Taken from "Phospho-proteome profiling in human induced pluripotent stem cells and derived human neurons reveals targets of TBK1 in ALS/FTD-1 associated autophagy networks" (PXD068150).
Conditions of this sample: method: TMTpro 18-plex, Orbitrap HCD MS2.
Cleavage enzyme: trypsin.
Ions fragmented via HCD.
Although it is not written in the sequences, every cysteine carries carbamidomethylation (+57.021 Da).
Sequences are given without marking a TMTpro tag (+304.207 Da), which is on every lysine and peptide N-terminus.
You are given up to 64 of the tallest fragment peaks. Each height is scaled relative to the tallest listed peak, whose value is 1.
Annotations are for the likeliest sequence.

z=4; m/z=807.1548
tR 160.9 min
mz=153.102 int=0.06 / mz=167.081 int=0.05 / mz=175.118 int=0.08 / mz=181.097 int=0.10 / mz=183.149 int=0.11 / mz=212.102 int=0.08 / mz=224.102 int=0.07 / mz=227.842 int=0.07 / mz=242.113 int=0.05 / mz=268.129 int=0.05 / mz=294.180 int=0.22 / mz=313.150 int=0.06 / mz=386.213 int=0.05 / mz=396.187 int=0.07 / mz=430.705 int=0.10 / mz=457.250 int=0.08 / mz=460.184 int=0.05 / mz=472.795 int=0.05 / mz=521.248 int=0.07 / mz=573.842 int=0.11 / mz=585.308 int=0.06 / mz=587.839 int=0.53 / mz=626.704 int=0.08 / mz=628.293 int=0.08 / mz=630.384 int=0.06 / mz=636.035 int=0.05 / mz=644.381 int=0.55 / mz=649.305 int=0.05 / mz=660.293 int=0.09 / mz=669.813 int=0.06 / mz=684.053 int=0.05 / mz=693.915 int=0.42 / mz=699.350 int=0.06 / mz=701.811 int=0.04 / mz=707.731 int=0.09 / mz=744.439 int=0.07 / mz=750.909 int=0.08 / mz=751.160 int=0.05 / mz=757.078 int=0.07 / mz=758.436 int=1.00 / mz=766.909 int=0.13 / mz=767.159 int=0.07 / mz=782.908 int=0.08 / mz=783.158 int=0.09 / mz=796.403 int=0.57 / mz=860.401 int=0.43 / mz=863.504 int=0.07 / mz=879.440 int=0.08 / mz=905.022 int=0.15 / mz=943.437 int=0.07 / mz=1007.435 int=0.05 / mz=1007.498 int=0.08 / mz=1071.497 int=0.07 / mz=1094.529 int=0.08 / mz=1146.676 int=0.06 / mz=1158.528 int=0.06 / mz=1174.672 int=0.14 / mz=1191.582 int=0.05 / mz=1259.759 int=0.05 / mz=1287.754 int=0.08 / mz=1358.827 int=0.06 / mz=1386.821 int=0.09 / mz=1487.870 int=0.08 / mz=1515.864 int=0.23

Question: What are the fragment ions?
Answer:
* 175.118 = y1
* 212.102 = int. PN
* 224.102 = int. PSG-18
* 242.113 = int. PSG
* 313.150 = int. PSGA
* 386.213 = y3-64
* 430.705 = y7^2
* 457.250 = y4-64
* 460.184 = int. PSGAM[+15.9949]
* 472.795 = b5^2
* 521.248 = y4
* 585.308 = y5-64
* 587.839 = b7^2
* 628.293 = y12-64^2
* 644.381 = b8^2
* 649.305 = y5
* 660.293 = y12^2
* 693.915 = b9^2
* 699.350 = y6-64
* 701.811 = y13-98^2
* 758.436 = b10^2
* 796.403 = y7-64
* 860.401 = y7
* 863.504 = b12^2
* 905.022 = b13-98^2
* 943.437 = y8-64
* 1007.435 = y8
* 1071.497 = y10-64
* 1146.676 = a7
* 1158.528 = y11-64
* 1174.672 = b7
* 1259.759 = a8
* 1287.754 = b8
* 1358.827 = a9
* 1386.821 = b9
* 1487.870 = a10
* 1515.864 = b10

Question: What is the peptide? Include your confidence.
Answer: RLLQETELVEPLT[+79.9663]PSGAM[+15.9949]PNQAQM[+15.9949]R (very high, 98%)

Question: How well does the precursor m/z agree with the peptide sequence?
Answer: Theory gives m/z 807.1547; the error is then +0.2 ppm.

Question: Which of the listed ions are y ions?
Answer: y1, y4, y5, y7, y8 and y12.

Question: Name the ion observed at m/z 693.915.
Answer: At m/z 693.915 the ion is b9^2, which denotes the first 9 residues (RLLQETELV), charge 2+.